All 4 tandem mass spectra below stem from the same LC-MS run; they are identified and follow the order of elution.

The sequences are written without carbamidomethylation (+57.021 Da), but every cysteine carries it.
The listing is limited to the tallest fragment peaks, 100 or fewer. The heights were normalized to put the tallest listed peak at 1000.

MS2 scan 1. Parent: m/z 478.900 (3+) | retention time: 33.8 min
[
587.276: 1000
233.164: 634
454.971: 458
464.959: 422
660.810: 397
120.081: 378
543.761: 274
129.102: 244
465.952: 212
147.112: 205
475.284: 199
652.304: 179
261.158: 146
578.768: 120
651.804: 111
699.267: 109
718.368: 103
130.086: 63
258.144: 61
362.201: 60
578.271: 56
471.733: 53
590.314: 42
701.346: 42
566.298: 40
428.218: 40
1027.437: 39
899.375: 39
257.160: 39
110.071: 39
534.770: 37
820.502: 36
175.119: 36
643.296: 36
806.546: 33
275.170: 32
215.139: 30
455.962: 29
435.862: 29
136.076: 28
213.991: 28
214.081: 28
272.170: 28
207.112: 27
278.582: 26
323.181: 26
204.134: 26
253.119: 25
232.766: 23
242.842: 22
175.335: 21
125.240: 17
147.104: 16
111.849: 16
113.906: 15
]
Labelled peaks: 147.112 (y1), 275.170 (y2), 362.201 (y3), 475.284 (y4), 590.314 (y5), 718.368 (y6), 428.218 (y7^2), 471.733 (y8^2), 543.761 (y10^2), 587.276 (y11^2), 660.810 (y12^2), 261.158 (b2), 129.102 (y1-H2O), 130.086 (y1-NH3), 257.160 (y2-H2O), 258.144 (y2-NH3), 701.346 (y6-NH3), 578.271 (y11-H2O^2), 578.768 (y11-NH3^2), 651.804 (y12-H2O^2), 233.164 (a2), 110.071 (immonium H), 120.081 (immonium F), 652.304 (y12-H2O^2 iso1)
Likeliest peptide: IFSGSSHQDLSQK as its M+1 isotope
How sure: good, 90%

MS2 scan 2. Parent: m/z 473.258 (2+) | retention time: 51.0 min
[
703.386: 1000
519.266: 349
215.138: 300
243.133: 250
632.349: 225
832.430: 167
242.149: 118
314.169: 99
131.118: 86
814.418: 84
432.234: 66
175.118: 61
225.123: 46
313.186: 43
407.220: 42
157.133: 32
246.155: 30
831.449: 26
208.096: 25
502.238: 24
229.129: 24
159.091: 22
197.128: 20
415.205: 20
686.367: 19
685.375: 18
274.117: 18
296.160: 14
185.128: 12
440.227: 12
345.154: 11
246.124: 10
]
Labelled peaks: 175.118 (y1), 246.155 (y2), 432.234 (y3), 519.266 (y4), 632.349 (y5), 703.386 (y6), 832.430 (y7), 243.133 (b2), 314.169 (b3), 229.129 (y2-NH3), 415.205 (y3-NH3), 502.238 (y4-NH3), 685.375 (y6-H2O), 814.418 (y7-H2O), 225.123 (b2-H2O), 296.160 (b3-H2O), 215.138 (a2), 157.133 (internal-AI-CO), 185.128 (internal-AI), 246.124 (internal-SW-CO), 274.117 (internal-SW), 345.154 (internal-SWA), 159.091 (immonium W)
Likeliest peptide: LQ[+0.9840]AISWAR
How sure: firm, 98%

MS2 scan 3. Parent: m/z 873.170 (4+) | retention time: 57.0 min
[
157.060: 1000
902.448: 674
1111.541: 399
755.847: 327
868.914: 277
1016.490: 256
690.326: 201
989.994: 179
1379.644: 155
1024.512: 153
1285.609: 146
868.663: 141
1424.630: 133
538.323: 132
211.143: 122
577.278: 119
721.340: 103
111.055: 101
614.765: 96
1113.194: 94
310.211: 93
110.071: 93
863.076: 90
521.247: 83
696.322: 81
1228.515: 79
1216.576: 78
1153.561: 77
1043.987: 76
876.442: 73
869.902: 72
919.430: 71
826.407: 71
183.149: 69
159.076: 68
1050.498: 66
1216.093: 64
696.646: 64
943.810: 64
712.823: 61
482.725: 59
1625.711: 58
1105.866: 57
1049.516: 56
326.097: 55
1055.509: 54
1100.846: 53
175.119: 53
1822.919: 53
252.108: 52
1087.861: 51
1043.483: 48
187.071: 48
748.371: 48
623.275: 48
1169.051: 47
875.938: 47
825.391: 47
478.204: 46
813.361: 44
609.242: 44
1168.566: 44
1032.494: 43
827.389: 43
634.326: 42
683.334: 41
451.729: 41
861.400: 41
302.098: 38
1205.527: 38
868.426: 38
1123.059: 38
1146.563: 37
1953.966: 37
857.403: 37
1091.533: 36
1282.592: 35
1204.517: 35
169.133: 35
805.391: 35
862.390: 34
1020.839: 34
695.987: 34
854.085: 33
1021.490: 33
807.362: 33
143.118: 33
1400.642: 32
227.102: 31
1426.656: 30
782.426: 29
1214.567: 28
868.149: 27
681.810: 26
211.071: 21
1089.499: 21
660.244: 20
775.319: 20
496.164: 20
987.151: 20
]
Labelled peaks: 175.119 (y1), 521.247 (y5), 634.326 (y6), 748.371 (y7), 805.391 (y8), 902.448 (y9), 451.729 (y9^2), 1016.490 (y10), 1153.561 (y11), 577.278 (y11^2), 1282.592 (y12), 1379.644 (y13), 690.326 (y13^2), 755.847 (y14^2), 1625.711 (y15), 813.361 (y15^2), 869.902 (y16^2), 919.430 (y17^2), 1024.512 (y19^2), 683.334 (y19^3), 943.810 (y26^3), 1049.516 (y29^3), 1087.861 (y30^3), 1111.541 (y31^3), 1169.051 (b21^2), 825.391 (b22^3), 681.810 (y13-NH3^2), 211.071 (b2-H2O), 326.097 (b3-H2O), 1228.515 (b11-H2O), 614.765 (b11-H2O^2), 1424.630 (b13-H2O), 712.823 (b13-H2O^2), 1285.609 (b23-H2O^2), 868.663 (precursor-H2O^4), 868.914 (precursor-NH3^4), 159.076 (internal-GT), 183.149 (internal-PL-CO), 187.071 (internal-AD), 211.143 (internal-PL), 227.102 (internal-PE), 252.108 (internal-HN), 310.211 (internal-VPL), 478.204 (internal-PEHN), 538.323 (internal-PLVID), 110.071 (immonium H)
Likeliest peptide: [+42.0106]-DADSTEFRPNAPVPLVIDMPEHNPGNLGGTMR
How sure: firm, 99%

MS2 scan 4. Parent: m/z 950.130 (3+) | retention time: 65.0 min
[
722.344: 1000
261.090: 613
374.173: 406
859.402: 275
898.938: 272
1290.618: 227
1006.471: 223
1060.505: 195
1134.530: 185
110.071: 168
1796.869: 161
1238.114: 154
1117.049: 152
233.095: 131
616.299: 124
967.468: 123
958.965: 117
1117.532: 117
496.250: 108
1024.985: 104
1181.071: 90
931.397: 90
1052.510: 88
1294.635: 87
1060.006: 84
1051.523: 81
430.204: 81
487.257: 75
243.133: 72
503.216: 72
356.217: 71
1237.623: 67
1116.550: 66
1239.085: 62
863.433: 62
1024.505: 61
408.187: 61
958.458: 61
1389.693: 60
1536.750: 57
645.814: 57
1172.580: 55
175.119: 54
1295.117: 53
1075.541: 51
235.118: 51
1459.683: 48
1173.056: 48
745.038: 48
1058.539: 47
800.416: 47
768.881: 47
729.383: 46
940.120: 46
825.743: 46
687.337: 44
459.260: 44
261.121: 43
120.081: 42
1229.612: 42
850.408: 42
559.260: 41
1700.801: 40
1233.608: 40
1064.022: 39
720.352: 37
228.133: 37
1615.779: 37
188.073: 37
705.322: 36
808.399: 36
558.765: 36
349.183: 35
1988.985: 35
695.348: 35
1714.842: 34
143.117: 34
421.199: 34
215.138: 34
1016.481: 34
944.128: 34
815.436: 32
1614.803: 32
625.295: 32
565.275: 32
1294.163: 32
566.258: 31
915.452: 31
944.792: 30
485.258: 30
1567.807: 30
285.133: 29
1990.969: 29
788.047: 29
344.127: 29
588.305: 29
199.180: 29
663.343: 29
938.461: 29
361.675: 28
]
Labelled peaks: 175.119 (y1), 349.183 (y3), 496.250 (y4), 625.295 (y5), 722.344 (y6), 361.675 (y6^2), 859.402 (y7), 430.204 (y7^2), 1006.471 (y8), 1134.530 (y9), 1233.608 (y10), 1290.618 (y11), 645.814 (y11^2), 1389.693 (y12), 695.348 (y12^2), 1536.750 (y13), 768.881 (y13^2), 850.408 (y14^2), 1796.869 (y15), 898.938 (y15^2), 967.468 (y16^2), 1024.985 (y17^2), 1060.505 (y18^2), 1117.049 (y19^2), 1238.114 (y21^2), 825.743 (y21^3), 1294.635 (y22^2), 863.433 (y22^3), 261.090 (b2), 374.173 (b3), 487.257 (b4), 616.299 (b5), 729.383 (b6), 800.416 (b7), 915.452 (b8), 1052.510 (b9), 1459.683 (b12), 1615.779 (b14), 808.399 (b14^2), 1714.842 (b15), 1064.022 (b18^2), 705.322 (y6-NH3), 421.199 (y7-H2O^2), 558.765 (y9-H2O^2), 559.260 (y9-NH3^2), 958.458 (y16-H2O^2), 958.965 (y16-NH3^2), 1016.481 (y17-NH3^2), 1173.056 (y20-NH3^2), 233.095 (a2), 459.260 (a4), 588.305 (a5), 1024.505 (a9), 944.128 (precursor-H2O^3), 215.138 (internal-EI-CO), 228.133 (internal-VQ), 235.118 (internal-HP), 243.133 (internal-EI), 261.121 (internal-PY), 285.133 (internal-FH), 356.217 (internal-EII), 485.258 (internal-EIIE), 110.071 (immonium H), 120.081 (immonium F)
Likeliest peptide: MEIIELAN[+0.9840]HPYFVGVQFHPEFSSR
How sure: firm, 99%

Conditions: Species sampled: Homo sapiens. The protease here was trypsin. Fragment ions were generated by HCD.